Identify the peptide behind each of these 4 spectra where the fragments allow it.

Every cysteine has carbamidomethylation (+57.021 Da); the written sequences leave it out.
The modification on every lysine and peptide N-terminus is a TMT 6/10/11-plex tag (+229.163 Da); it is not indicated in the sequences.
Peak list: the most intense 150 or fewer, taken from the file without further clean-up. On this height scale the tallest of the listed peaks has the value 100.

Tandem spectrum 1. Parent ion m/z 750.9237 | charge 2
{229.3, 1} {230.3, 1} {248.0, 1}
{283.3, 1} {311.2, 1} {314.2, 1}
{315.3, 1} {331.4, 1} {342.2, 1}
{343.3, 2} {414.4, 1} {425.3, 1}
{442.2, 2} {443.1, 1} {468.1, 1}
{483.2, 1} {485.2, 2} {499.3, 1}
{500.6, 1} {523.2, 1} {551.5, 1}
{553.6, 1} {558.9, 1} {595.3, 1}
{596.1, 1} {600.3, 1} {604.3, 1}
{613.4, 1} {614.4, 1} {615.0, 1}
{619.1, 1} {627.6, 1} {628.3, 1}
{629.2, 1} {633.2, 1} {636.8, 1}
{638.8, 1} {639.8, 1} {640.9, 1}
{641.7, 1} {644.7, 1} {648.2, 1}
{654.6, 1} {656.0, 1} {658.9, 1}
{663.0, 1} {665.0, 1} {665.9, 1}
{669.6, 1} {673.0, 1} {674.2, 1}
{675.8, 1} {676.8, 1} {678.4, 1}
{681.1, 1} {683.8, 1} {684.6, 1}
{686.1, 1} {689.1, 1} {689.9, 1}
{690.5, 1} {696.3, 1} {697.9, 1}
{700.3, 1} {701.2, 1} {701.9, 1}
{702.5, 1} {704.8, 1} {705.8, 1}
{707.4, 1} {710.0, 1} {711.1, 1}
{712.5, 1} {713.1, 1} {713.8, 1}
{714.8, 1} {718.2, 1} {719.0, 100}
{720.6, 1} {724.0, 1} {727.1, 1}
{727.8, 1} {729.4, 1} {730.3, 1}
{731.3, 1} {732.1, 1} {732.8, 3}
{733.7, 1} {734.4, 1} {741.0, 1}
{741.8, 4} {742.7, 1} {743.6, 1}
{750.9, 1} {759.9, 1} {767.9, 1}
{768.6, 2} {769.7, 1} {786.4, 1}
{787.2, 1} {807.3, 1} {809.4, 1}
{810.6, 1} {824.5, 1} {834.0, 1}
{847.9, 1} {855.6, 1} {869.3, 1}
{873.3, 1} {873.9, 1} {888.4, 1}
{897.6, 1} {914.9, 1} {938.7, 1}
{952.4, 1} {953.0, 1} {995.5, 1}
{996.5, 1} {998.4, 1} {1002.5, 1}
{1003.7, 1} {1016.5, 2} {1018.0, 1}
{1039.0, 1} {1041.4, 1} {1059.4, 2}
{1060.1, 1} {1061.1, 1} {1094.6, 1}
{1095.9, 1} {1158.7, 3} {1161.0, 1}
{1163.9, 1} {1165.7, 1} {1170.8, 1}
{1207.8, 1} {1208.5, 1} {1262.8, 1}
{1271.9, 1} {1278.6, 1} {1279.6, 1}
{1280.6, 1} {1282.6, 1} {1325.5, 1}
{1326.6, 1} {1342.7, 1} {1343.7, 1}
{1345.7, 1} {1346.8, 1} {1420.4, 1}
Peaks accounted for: none
Matches: unidentified

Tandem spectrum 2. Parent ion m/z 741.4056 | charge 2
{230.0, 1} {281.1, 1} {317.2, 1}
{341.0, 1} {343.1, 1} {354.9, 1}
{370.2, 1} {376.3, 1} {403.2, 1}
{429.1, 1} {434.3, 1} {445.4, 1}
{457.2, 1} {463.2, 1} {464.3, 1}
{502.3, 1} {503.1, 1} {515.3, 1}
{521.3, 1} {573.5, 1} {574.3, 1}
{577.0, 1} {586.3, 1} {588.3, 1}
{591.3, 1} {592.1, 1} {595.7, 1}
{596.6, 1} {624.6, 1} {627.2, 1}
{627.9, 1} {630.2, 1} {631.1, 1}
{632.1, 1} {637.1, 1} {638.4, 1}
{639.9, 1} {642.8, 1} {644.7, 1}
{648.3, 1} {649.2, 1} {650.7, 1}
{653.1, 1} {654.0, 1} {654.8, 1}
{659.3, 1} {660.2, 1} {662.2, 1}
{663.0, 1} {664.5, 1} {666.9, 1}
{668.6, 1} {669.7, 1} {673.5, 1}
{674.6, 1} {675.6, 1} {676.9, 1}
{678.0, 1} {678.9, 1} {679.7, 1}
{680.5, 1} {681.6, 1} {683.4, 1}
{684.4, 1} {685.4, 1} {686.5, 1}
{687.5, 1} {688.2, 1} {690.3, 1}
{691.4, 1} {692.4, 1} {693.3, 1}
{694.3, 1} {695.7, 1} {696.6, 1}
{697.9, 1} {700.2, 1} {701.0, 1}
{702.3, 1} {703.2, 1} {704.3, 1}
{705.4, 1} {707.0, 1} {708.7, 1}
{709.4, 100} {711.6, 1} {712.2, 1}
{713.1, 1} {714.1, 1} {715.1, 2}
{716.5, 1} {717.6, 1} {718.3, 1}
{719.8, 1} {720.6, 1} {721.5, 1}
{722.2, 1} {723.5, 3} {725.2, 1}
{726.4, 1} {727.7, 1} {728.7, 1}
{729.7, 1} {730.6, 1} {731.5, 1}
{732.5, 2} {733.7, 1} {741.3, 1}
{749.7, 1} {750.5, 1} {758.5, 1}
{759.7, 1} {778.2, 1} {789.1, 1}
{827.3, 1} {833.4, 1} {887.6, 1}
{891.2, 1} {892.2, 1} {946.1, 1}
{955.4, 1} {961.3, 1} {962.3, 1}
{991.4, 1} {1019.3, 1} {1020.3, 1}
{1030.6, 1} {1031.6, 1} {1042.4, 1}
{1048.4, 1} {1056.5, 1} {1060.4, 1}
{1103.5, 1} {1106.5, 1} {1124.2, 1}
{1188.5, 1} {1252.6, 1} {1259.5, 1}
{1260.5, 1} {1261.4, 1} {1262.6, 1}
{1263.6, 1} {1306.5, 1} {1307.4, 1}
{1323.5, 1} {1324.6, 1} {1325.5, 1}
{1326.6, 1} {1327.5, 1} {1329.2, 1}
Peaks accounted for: none
Matches: unassigned

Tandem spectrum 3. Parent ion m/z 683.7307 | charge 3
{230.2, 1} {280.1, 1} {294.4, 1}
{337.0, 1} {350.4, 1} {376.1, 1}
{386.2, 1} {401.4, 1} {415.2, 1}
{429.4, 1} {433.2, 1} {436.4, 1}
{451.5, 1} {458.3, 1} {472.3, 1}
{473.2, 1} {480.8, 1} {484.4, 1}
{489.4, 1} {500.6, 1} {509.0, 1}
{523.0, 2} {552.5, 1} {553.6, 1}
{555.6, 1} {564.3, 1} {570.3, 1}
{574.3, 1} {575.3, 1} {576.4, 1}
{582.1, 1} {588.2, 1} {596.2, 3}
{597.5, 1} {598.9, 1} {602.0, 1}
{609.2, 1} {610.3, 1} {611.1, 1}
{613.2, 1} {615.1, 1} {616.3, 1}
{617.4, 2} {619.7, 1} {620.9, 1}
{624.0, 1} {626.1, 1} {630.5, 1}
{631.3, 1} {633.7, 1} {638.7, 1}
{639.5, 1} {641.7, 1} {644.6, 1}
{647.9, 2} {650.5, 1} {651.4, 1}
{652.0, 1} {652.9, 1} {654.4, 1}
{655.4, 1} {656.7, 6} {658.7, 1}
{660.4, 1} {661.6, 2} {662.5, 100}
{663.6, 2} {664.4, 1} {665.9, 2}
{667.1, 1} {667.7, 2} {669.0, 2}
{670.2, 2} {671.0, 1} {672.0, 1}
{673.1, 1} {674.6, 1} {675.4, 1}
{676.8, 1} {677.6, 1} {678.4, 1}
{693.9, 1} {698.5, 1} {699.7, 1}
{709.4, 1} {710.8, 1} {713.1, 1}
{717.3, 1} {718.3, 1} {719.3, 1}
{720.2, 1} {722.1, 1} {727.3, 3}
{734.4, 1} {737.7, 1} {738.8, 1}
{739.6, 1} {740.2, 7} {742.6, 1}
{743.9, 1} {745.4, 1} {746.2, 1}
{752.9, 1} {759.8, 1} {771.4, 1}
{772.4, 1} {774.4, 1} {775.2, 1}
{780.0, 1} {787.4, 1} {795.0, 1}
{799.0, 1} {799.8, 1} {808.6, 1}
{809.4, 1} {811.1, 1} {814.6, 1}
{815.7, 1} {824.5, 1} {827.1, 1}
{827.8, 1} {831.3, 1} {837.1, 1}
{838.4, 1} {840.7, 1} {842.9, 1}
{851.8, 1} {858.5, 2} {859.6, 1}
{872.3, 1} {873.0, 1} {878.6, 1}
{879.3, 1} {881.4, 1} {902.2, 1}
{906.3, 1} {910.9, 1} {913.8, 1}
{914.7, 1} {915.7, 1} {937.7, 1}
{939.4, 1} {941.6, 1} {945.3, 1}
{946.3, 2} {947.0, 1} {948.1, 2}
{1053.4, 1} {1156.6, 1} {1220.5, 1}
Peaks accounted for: none
Matches: not identified

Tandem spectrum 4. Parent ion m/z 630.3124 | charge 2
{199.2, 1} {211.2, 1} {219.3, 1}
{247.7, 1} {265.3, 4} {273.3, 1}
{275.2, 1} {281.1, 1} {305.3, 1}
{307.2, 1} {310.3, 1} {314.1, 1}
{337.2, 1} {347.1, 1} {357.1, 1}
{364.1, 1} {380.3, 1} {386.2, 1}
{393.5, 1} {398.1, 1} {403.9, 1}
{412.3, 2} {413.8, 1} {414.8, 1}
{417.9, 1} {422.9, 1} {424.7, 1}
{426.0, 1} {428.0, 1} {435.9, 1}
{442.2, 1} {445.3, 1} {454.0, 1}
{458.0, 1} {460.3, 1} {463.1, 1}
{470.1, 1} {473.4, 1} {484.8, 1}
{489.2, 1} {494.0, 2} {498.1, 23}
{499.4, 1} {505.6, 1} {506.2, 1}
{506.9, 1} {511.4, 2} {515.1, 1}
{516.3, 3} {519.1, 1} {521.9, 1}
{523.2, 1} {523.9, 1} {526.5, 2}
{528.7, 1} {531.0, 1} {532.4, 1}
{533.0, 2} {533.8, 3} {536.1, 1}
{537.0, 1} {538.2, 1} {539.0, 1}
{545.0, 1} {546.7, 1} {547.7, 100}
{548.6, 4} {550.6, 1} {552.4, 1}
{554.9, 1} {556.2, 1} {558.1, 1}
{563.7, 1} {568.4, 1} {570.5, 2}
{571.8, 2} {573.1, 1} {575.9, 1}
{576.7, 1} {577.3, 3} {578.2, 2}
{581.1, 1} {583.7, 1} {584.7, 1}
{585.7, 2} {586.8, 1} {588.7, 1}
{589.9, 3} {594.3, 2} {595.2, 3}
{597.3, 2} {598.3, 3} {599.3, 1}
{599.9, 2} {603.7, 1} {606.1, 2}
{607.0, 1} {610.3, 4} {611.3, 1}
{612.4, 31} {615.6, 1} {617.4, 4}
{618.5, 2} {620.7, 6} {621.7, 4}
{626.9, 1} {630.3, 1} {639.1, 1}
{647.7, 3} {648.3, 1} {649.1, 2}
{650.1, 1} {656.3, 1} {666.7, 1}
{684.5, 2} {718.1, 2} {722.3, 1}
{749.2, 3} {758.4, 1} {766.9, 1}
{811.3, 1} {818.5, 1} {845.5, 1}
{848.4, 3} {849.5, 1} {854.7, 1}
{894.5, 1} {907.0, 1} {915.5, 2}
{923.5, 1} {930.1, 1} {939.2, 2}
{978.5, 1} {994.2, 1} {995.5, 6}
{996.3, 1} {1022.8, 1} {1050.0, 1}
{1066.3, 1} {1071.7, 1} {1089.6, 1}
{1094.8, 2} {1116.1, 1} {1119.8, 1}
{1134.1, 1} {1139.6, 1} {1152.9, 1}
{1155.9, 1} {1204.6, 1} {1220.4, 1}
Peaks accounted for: none
Matches: none found

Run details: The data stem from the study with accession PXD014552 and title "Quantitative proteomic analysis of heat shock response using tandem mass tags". Organism(s): Saccharomyces cerevisiae. Yeast proteome changes during the heat shock response were quantified with TMT 2-plex labelling to assess the precision of peptide-level quantitation using multinotch MS3. Each labelled mix combines two conditions, was fractionated by basic-pH reversed-phase chromatography, and was analysed as a series of fractions; three such experiments were run. The fragment scans are low resolution (about ±0.5 m/z).